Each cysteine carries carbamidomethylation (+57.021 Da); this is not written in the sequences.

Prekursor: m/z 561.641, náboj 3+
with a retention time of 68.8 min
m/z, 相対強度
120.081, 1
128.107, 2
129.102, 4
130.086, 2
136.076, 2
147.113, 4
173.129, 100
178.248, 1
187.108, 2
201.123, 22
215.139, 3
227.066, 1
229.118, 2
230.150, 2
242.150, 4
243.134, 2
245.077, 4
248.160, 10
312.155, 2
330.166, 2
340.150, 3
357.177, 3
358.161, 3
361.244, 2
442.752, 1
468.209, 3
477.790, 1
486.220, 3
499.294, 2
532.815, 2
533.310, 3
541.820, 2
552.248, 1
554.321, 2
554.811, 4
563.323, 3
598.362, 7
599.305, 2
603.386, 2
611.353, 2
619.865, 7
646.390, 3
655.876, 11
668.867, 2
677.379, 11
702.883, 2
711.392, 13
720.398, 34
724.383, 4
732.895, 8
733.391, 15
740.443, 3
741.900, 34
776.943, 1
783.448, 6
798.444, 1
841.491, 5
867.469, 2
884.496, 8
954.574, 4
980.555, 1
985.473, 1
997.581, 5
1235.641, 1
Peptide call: SLEDLQLTHNK[+43.0058]ITK
Conf.: 0.85
Modified residues: carbamylation on K11 | Elemental formula: C72H123N21O25 | Calculated monoisotopic mass: 1681.8999 Da | From protein: Lumican (LUM, P51884) | Location: 138-151 | Observed mass: 1681.901 Da
Peak identities: y1-H2O at 129.102 | y1-NH3 at 130.086 | y1 at 147.113 | a2 at 173.129 | b2 at 201.123 | internal-LT at 215.139 | internal-ED-H2O at 227.066 | internal-DL at 229.118 | y2-H2O at 230.150 | internal-LQ at 242.150 | internal-LE at 243.134 | internal-ED at 245.077 | y2 at 248.160 | b3-H2O at 312.155 | b3 at 330.166 | internal-LED-H2O at 340.150 | internal-DLQ at 357.177 | internal-LED at 358.161 | y3 at 361.244 | y7(2+) at 442.752 | internal-EDLQ at 486.220 | y8(2+) at 499.294 | y9-H2O(2+) at 554.321 | y9-NH3(2+) at 554.811 | y9(2+) at 563.323 | y10-NH3(2+) at 611.353 | y10(2+) at 619.865 | y5 at 646.390 | y11-NH3(2+) at 668.867 | y11(2+) at 677.379 | y12-H2O(2+) at 732.895 | y12-NH3(2+) at 733.391 | y12(2+) at 741.900 | y6 at 783.448 | y13(2+) at 798.444 | y7-NH3 at 867.469 | y7 at 884.496 | y8-NH3 at 980.555 | y8 at 997.581

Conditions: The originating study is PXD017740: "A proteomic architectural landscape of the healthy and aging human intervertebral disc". Origin (species): Homo sapiens. Sample conditions: material: intervertebral disc; extract: 4M guanidine hydrochloride extract, tryptic peptides; fraction: high pH reversed-phase fraction 2. Enzyme: trypsin. Acquired on Orbitrap Fusion Lumos with HCD.